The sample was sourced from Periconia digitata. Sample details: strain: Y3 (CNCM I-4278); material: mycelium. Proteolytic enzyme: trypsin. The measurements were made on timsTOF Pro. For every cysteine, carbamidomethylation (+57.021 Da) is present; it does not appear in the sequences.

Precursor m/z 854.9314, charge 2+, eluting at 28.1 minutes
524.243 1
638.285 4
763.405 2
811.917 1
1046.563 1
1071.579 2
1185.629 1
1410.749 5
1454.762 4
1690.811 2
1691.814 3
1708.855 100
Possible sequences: {"SPNPQNPVIVSAGWDK": "90%"}
PTMs: none
Chemical formula: C76H117N21O24
Matched intensity: 90%
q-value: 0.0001
Protein match: Guanine nucleotide-binding protein subunit beta-like protein (PDIGIT_LOCUS3301, A0A9W4U5K9)
Observed mass: 1707.848 Da
Cleavage: one end was not made by the enzyme
Order not fixed by the main ion series: S1-N3, P4-Q5, P7-V10, S11-K16
Annotation:
1708.855	precursor
1410.749	y13
638.285	b6
1071.579	y10
524.243	b5
1185.629	y11
1046.563	b10